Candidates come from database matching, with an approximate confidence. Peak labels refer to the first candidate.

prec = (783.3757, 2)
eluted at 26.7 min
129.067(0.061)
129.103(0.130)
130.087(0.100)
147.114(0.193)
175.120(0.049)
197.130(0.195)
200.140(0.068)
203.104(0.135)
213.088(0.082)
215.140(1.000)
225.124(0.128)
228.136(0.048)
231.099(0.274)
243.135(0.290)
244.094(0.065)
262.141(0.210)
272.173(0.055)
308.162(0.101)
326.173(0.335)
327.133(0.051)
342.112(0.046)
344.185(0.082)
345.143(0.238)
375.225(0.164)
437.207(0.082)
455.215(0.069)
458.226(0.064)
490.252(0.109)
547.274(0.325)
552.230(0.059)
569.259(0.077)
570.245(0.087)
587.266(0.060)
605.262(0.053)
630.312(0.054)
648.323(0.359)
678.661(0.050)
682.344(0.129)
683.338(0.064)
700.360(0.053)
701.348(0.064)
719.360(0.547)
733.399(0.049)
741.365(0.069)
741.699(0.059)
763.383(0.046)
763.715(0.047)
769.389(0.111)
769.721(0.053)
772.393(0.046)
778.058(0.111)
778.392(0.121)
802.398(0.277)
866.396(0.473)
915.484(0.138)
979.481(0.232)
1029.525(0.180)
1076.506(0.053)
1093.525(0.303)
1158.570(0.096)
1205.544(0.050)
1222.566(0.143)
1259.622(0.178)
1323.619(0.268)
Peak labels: 147.114: y1; 262.141: y2; 375.225: y3; 490.252: y4; 547.274: y5; 648.323: y6; 719.360: y7; 866.396: y8; 979.481: y9; 1093.525: y10; 1222.566: y11; 1323.619: y12; 243.135: b2; 344.185: b3; 587.266: b5; 700.360: b6; 1076.506: b10; 129.103: y1-18; 130.087: y1-17; 630.312: y6-18; 701.348: y7-18; 802.398: y8-64; 915.484: y9-64; 1029.525: y10-64; 1158.570: y11-64; 1205.544: y11-17; 1259.622: y12-64; 225.124: b2-18; 326.173: b3-18; 455.215: b4-18; 569.259: b5-18; 570.245: b5-17; 682.344: b6-18; 215.140: a2; 200.140: int NL-28; 203.104: int TE-28; 213.088: int TE-18; 228.136: int NL; 231.099: int TE; 244.094: int EN; 327.133: int TEN-18; 345.143: int TEN; 458.226: int ITEN
Peptide candidates:
1) EITENLM[+15.9949]ATGDLDK (near certain)
Modifications: oxidation on M7 | Monoisotopic mass: 1564.7291 Da | Precursor mass error: +5.0 ppm | Explained intensity: 84% | Observed mass: 1564.737 Da | Order taken from the database: E1-I2

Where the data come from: Source species: Equus caballus. Recorded for this sample: material: airway mucus from bronchoalveolar lavage fluid; extract: Alcian Blue precipitated mucus pellet, FASP tryptic digest. Proteolysis: trypsin. Spectra were acquired by HCD fragmentation; the instrument was Q Exactive HF.